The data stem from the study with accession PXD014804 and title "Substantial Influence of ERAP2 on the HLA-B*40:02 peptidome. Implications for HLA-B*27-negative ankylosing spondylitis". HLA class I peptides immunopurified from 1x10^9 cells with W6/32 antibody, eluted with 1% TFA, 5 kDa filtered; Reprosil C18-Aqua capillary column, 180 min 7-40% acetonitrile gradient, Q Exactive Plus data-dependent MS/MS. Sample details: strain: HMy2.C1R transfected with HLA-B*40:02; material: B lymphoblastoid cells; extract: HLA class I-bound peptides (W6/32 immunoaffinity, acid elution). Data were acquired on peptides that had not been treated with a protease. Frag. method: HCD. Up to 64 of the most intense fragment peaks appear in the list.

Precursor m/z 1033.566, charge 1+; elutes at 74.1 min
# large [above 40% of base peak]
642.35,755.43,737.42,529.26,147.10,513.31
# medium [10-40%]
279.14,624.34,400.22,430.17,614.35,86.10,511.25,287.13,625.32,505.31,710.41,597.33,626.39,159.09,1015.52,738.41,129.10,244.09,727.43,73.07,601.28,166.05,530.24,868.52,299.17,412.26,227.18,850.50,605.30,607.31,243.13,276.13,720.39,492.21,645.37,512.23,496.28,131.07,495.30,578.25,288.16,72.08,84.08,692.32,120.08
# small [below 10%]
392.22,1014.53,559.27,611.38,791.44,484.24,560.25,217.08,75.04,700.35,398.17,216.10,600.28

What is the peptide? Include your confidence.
{"LETGQLIIM(+15.99)": "probable"}

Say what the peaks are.
L/I immonium 86.10, y1 166.05, internal-LI 227.18, b2 243.13, y2 279.14, internal-TGQ 287.13, internal-GQL 299.17, y3 392.22, internal-TGQL 400.22, internal-GQLI 412.26, y4 505.31, b5-H2O 511.25, b5-NH3 512.23, b5 529.26, a6 614.35, b6-H2O 624.34, b6-NH3 625.32, y6-CH4SO 626.39, b6 642.35, a7 727.43, b7-H2O 737.42, b7-NH3 738.41, b7 755.43, y7 791.44, b8-H2O 850.50, b8 868.52

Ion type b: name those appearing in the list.
b2, b5, b6, b7 and b8.

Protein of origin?
Ubiquitin carboxyl-terminal hydrolase 11 (USP11, P51784), residues 266 to 274.